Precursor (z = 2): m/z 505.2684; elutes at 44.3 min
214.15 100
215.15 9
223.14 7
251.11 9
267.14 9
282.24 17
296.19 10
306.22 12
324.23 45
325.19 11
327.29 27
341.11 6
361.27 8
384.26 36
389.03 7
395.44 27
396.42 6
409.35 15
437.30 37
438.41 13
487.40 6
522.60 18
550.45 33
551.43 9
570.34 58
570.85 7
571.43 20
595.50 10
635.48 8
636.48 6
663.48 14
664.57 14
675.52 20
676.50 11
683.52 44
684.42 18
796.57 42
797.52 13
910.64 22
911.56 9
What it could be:
- VNLIGEHID - 0.99
Formula: C44H72N12O15
Calculated monoisotopic mass: 1008.5240 Da
Intensity explained: 47%
Bond coverage: 5 of 8
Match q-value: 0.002
Measured neutral mass: 1008.522 Da
Order taken from the database: G5-E6, H7-D9
Annotated peaks:
214.15 100 b2
215.15 9 ?
223.14 7 ?
251.11 9 ?
267.14 9 ?
282.24 17 ?
296.19 10 ?
306.22 12 ?
324.23 45 ?
325.19 11 ?
327.29 27 b3
341.11 6 ?
361.27 8 ?
384.26 36 y3
389.03 7 ?
395.44 27 ?
396.42 6 ?
409.35 15 ?
437.30 37 ?
438.41 13 ?
487.40 6 ?
522.60 18 ?
550.45 33 ?
551.43 9 ?
570.34 58 y5
570.85 7 ?
571.43 20 ?
595.50 10 ?
635.48 8 ?
636.48 6 ?
663.48 14 ?
664.57 14 ?
675.52 20 ?
676.50 11 ?
683.52 44 y6
684.42 18 y6 M+1
796.57 42 y7
797.52 13 y7 M+1
910.64 22 y8
911.56 9 y8 M+1

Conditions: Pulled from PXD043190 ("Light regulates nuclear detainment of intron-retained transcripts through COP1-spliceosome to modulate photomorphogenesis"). The sample comes from Arabidopsis thaliana. Conditions of this sample: genotype: DCS4 overexpression (Flag tag); treatment: immunoprecipitation bait DCS4 (Flag tag). The proteins were cleaved with trypsin. The mass spectrometer used was Orbitrap Fusion, with HCD as the fragmentation method. Fragment tolerance: 0.5 m/z.